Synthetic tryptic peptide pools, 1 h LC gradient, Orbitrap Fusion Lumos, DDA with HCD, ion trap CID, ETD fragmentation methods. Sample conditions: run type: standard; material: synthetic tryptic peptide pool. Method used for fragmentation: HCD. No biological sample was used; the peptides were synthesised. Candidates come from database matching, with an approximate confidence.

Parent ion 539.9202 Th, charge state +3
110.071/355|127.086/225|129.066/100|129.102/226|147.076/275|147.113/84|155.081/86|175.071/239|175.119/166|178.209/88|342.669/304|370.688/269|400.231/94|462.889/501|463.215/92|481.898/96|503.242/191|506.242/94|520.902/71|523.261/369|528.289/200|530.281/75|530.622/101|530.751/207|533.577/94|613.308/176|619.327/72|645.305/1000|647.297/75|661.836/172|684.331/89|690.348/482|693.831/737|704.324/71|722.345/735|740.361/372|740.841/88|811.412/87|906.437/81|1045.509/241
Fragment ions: {"110.071": "imm H", "127.086": "int(GP-CO)", "129.066": "int(GA)", "147.076": "a2", "155.081": "int(GP)", "175.071": "b2", "175.119": "y1", "370.688": "y7(2+)", "400.231": "y4", "462.889": "y13(3+)", "463.215": "y13(3+) isotope", "481.898": "y14(3+)", "523.261": "y10(2+)", "528.289": "y5", "613.308": "y12-CH4SO(2+)", "645.305": "y12(2+)", "647.297": "int(PPM[Oxidation]PHA)", "661.836": "y13-CH4SO(2+)", "693.831": "y13(2+)", "740.361": "y7", "811.412": "y8", "1045.509": "y10"}
Top candidate: SSGPPM[Oxidation]PHAPDQPGAR (99%)
Modifications: oxidation on M6
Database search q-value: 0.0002
Neutral mass: 1616.739 Da
Residues the ladder does not order: P5-M6, P7-H8, P10-D11, P13-A15